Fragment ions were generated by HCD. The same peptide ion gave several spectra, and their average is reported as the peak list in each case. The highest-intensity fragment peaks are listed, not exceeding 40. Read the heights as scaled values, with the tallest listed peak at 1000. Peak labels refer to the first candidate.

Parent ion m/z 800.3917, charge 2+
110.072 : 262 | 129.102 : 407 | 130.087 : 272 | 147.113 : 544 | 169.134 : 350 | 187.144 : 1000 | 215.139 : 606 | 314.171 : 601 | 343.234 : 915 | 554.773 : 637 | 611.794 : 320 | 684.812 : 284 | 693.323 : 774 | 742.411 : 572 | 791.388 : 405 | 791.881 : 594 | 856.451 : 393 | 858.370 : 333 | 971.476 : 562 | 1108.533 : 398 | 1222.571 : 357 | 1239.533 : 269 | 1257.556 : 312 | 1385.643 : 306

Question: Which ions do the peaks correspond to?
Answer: 147.113 [y1], 343.234 [y3], 742.411 [y8], 856.451 [y9], 971.476 [y10], 1108.533 [y11], 554.773 [y11++], 1222.571 [y12], 611.794 [y12++], 1385.643 [y13], 693.323 [y13++], 215.139 [b2], 858.370 [b7], 1257.556 [b12], 129.102 [y1-H2O], 130.087 [y1-NH3], 684.812 [y13-NH3++], 1239.533 [b12-H2O], 187.144 [a2], 791.388 [precursor-H2O++], 791.881 [precursor-NH3++], 110.072 [imm. H]

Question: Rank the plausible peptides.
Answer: TIYNHDNPSGGTPVK
Estimated confidence: very strong

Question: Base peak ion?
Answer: The ion a2 accounts for m/z 187.144: the first 2 residues (TI), charge 1+, minus CO.